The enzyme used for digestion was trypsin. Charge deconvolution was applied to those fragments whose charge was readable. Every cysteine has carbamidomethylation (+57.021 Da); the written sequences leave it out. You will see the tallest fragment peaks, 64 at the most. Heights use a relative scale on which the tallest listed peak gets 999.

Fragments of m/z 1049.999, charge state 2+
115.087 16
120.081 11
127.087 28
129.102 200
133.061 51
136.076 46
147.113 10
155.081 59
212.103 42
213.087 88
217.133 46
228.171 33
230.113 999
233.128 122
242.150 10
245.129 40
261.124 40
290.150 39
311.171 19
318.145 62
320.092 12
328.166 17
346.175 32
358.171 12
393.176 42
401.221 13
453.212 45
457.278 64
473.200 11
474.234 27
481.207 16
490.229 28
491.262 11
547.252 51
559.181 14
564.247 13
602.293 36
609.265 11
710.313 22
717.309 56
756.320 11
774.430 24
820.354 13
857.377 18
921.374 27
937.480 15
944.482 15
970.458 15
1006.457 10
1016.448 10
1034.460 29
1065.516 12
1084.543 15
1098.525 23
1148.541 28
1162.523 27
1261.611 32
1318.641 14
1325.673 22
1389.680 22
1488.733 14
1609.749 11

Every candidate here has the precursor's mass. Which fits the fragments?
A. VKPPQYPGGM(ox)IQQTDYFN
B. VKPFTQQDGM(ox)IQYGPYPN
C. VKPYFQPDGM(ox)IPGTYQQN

B, sequence VKPFTQQDGM(ox)IQYGPYPN.

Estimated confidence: 0.98
What each peak is:
- 120.081: F immonium
- 127.087: int(GP-CO)
- 133.061: y_1+
- 136.076: Y immonium
- 155.081: int(GP)
- 212.103: y_2-H2O+
- 213.087: y_2-NH3+
- 217.133: int(PF-CO)
- 228.171: b_2+
- 230.113: y_2+
- 233.128: int(M(ox)I-CO)
- 242.150: int(IQ)
- 245.129: int(PF)
- 261.124: int(M(ox)I)
- 318.145: int(GM(ox)I)
- 320.092: int(DGM(ox))
- 328.166: int(PFT-H2O)
- 346.175: int(PFT)
- 358.171: int(TQQ)
- 393.176: y_3+
- 473.200: y_4-NH3+
- 474.234: int(PFTQ)
- 481.207: int(YGPY)
- 490.229: y_4+
- 547.252: y_5+
- 602.293: int(PFTQQ)
- 710.313: y_6+
- 717.309: int(PFTQQD)
- 944.482: b_8+
- 1084.543: b_10-CH4SO+
- 1148.541: b_10+
- 1261.611: b_11+
- 1325.673: b_12-CH4SO+
- 1389.680: b_12+
- 1488.733: b_13-CH4SO+